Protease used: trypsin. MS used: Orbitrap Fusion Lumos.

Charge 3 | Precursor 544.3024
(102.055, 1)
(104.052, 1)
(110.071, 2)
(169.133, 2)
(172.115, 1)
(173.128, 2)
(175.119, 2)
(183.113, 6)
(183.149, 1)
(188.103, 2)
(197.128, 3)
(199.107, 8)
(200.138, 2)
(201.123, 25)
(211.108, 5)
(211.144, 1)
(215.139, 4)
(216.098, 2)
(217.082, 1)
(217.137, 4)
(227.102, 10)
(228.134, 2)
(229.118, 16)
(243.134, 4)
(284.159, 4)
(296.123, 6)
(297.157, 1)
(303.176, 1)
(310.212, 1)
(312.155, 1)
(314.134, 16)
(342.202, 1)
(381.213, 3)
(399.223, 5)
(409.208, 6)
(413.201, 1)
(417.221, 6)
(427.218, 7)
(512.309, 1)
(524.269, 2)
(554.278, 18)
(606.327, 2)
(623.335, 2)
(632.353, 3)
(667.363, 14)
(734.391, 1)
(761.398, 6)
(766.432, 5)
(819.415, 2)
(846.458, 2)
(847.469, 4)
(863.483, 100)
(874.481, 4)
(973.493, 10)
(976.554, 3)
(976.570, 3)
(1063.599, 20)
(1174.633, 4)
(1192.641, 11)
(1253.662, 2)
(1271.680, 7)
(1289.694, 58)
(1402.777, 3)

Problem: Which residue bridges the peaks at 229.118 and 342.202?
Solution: Measured gap 113.084 versus residue mass 113.084: a match to leucine or isoleucine (L/I).

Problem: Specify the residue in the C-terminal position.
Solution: Arginine (R)

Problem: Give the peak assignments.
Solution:
- 175.119: y1
- 303.176: y2
- 417.221: y3
- 554.278: y4
- 667.363: y5
- 766.432: y6
- 863.483: y7
- 976.570: y8
- 1063.599: y9
- 1192.641: y10
- 1289.694: y11
- 1402.777: y12
- 229.118: b2
- 342.202: b3
- 846.458: y7-NH3
- 1174.633: y10-H2O
- 1271.680: y11-H2O
- 211.108: b2-H2O
- 102.055: a1
- 201.123: a2
- 169.133: int. PV-CO
- 183.149: int. LP-CO
- 197.128: int. PV
- 199.107: int. PE-CO
- 211.144: int. LP
- 217.082: int. ES
- 227.102: int. PE
- 296.123: int. PES-H2O
- 310.212: int. VLP
- 314.134: int. PES
- 427.218: int. LPES
- 524.269: int. PESLP
- 623.335: int. PESLPV
- 110.071: Imm-H

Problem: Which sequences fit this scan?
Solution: EVLPESLPVLHNQR (0.99)

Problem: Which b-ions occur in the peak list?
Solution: b2 and b3.

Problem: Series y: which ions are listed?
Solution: y1, y2, y3, y4, y5, y6, y7, y8, y9, y10, y11 and y12.

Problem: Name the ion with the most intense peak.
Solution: m/z 863.483 is due to y7, that is, the last 7 residues (PVLHNQR), charge 1+.